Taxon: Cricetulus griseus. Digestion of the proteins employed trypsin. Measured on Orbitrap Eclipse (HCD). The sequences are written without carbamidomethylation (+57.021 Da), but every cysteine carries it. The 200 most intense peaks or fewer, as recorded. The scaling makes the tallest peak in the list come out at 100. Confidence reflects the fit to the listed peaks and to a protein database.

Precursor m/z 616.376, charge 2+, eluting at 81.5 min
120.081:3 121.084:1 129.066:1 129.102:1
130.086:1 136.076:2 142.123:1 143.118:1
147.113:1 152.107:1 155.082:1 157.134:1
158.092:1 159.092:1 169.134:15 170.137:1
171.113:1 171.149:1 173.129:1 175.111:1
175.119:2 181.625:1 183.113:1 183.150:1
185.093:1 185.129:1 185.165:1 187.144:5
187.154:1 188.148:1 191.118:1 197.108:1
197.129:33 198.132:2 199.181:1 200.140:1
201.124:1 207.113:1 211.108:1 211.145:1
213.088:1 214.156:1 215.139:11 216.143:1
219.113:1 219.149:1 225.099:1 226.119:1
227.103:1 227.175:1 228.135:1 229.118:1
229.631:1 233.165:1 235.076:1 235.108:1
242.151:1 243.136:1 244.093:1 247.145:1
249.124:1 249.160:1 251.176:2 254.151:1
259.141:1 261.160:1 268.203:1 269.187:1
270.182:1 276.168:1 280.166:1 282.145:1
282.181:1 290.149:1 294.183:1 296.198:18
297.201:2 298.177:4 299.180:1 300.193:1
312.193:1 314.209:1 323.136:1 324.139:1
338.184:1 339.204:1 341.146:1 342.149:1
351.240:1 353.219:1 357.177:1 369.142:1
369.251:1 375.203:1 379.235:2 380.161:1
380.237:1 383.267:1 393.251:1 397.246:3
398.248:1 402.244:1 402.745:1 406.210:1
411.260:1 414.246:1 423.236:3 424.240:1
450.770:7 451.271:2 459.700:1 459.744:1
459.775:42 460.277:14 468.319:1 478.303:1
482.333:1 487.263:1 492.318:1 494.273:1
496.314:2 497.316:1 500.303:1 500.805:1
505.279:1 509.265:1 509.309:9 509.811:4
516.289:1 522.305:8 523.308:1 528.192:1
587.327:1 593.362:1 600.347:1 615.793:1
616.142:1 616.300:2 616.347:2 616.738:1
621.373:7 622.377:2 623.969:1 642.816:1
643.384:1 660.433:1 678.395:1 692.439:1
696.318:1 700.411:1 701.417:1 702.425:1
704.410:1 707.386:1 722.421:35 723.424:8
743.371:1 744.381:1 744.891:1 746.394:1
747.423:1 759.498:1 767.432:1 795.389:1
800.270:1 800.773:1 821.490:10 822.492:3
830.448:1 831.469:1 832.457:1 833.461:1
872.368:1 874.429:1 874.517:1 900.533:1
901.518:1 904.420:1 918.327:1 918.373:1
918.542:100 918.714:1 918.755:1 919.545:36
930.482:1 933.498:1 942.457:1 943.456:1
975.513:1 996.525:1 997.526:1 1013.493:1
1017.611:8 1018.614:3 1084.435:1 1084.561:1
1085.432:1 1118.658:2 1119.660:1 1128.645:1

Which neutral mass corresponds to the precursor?
Result 1230.737 Da; calc: (m/z − 1.00728) × 2.

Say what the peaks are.
175.12: y1 +R
276.17: y2 +T
423.24: y3 +F
522.31: y4 +V
621.37: y5 +V
722.42: y6 +T
821.49: y7 +V
918.54: y8 +P
459.78: y8++
1017.61: y9 +V
509.31: y9++
1118.66: y10 +T
215.14: b2 +LT
314.21: b3 +V
411.26: b4 +P
158.09: y1-NH3
259.14: y2-NH3
406.21: y3-NH3
505.28: y4-NH3
704.41: y6-H2O
402.24: y7-H2O++
900.53: y8-H2O
901.52: y8-NH3
450.77: y8-H2O++
500.30: y9-H2O++
197.13: b2-H2O
296.20: b3-H2O
393.25: b4-H2O
492.32: b5-H2O
593.36: b6-H2O
692.44: b7-H2O
187.14: a2
383.27: a4
173.13: int TV-CO
183.11: int TV-H2O
201.12: int TV
219.15: int VF-CO
247.15: int VF
249.12: int FT
280.17: int TVP-H2O
282.18: int VTV-H2O
298.18: int TVP
300.19: int VTV
397.25: int TVPV
496.31: int PVTVV
643.38: int PVTVVF
120.08: F immonium
121.08: F immonium isotope
188.15: a2 isotope
198.13: b2-H2O isotope
216.14: b2 isotope
297.20: b3-H2O isotope
299.18: int TVP isotope
398.25: int TVPV isotope
402.75: y7-H2O++ isotope
424.24: y3 isotope
451.27: y8-H2O++ isotope
460.28: y8++ isotope
497.32: int PVTVV isotope
500.81: y9-H2O++ isotope
509.81: y9++ isotope
523.31: y4 isotope
622.38: y5 isotope
723.42: y6 isotope
822.49: y7 isotope
919.55: y8 isotope
1018.61: y9 isotope
1119.66: y10 isotope

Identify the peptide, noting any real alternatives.
- LTVPVTVVFTR 99%

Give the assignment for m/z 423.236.
m/z 423.236 is y3: the last 3 residues (FTR), charge 1+.